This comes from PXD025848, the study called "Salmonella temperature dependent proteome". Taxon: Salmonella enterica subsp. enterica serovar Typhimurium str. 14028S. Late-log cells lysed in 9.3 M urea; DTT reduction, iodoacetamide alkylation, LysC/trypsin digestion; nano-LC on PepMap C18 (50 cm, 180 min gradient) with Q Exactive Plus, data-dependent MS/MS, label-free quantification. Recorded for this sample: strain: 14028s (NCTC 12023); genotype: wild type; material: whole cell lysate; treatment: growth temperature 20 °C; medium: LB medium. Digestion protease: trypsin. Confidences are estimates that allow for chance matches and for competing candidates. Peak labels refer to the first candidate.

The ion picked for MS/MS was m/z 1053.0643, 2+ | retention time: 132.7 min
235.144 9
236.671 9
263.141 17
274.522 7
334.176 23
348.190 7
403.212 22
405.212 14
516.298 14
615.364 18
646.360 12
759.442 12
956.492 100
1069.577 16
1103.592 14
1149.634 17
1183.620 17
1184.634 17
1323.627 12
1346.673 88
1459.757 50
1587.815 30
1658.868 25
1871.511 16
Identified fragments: y_3 +PRM 403.212, y_4 +L 516.298, y_5 +V 615.364, y_8 +PED 956.492, y_9 +L 1069.577, y_10 +N 1183.620, y_11 +Y 1346.673, y_12 +L 1459.757, y_13 +Q 1587.815, y_14 +A 1658.868, b_2 +VY 263.141, b_3 +A 334.176, b_6 +LAQ 646.360, b_7 +L 759.442, b_10 +YNL 1149.634, a_2 235.144, internal YAL 348.190, internal QLY 405.212
Ranked matches: {"VYALAQLYNLPEDVLPRM": 0.99}
PTMs: none | Formula: C97H153N23O27S | Error: +5.4 ppm | Intensity explained: 87% | Bonds covered: 12 of 17 | Residues whose order the peaks leave open: V1-Y2, P11-D13, P16-M18